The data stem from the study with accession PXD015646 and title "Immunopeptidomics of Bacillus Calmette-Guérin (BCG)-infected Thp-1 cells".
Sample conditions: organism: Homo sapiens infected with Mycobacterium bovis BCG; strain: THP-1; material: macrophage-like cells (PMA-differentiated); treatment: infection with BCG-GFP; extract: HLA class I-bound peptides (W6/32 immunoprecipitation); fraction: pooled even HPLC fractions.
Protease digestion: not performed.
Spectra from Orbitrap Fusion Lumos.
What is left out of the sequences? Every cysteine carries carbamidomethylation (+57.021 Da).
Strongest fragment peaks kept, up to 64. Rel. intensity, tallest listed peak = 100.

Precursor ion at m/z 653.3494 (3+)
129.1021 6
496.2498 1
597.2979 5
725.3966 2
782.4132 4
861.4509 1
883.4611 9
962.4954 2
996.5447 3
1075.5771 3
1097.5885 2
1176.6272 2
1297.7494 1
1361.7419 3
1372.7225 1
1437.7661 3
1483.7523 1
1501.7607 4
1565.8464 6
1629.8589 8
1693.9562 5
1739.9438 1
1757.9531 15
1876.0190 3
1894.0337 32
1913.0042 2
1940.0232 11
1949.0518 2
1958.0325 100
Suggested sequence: AEKKEM[+15.9949]KTITGKTFSSR
Posterior probability: 99%
PTMs: oxidation on M6; Monoisotopic mass: 1957.0303 Da; Mass error: -2.0 ppm; Intensity explained: 74%; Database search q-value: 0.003; From protein: Actin-related protein 2/3 complex subunit 2 (ARPC2, O15144); Residues: 284-300; Stretches of unproven order: A1-E2, M6-K7, F14-R17
Peak identities:
496.2498,y4
597.2979,y5
725.3966,y6
782.4132,y7
861.4509,b7
883.4611,y8
962.4954,b8
996.5447,y9
1075.5771,b9
1097.5885,y10
1176.6272,b10
1297.7494,b12-CH4SO
1361.7419,b12
1372.7225,y12
1437.7661,y13-CH4SO
1483.7523,y13-H2O
1501.7607,y13
1629.8589,y14
1693.9562,y15-CH4SO
1739.9438,y15-H2O
1757.9531,y15
1958.0325,precursor